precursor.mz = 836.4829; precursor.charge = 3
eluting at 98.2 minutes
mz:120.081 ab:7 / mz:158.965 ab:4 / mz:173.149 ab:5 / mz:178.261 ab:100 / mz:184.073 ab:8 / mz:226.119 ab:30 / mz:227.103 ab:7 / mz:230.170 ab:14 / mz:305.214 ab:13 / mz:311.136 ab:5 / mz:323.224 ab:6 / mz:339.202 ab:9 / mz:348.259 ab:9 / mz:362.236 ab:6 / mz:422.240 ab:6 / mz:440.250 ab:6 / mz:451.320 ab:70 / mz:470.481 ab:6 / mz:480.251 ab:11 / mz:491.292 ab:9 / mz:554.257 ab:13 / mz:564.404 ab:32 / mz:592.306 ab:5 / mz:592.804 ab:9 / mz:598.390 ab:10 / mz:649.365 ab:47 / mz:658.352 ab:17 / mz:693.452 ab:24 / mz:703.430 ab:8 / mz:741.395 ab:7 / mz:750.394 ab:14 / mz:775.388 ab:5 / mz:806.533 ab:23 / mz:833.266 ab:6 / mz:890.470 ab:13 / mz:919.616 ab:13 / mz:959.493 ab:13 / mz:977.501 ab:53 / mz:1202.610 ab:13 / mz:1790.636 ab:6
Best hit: [TMTpro]-WSAPGSSPQLTTAILEIK[TMTpro]
Assignment confidence: 0.99
Chemical formula: C102[13C]14H189N23[15N]4O33
Calculated monoisotopic mass: 2506.4292 Da
Share of listed intensity explained: 58%
Bond coverage: 10 of 17
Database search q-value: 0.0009
Protein: E3 ubiquitin-protein ligase UBR3 (Ubr3, Q5U430)
Residues: 1069-1086
Organism: Mus musculus
Residues the ladder does not order: S2-A3, P4-S6, P8-Q9, L10-A13
Peak annotations: 451.320 is y1 | 977.501 is b7 | 649.365 is b3 | 564.404 is y2 | 226.119 is internal PQ | 693.452 is y3 | 806.533 is y4 | 919.616 is y5 | 1202.610 is b9 | 305.214 is intact tag | 890.470 is b6 | 959.493 is b7-18 | 554.257 is internal PGSSPQ | 491.292 is b1 | 339.202 is internal PQL | 440.250 is internal PQLT

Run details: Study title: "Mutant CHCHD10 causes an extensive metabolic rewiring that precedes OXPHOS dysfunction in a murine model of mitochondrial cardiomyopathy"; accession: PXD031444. The sample was taken from Mus musculus. Conditions of this sample: material: heart. The protease used was trypsin. The measurements used Orbitrap Fusion Lumos as the mass spectrometer and HCD for fragmentation.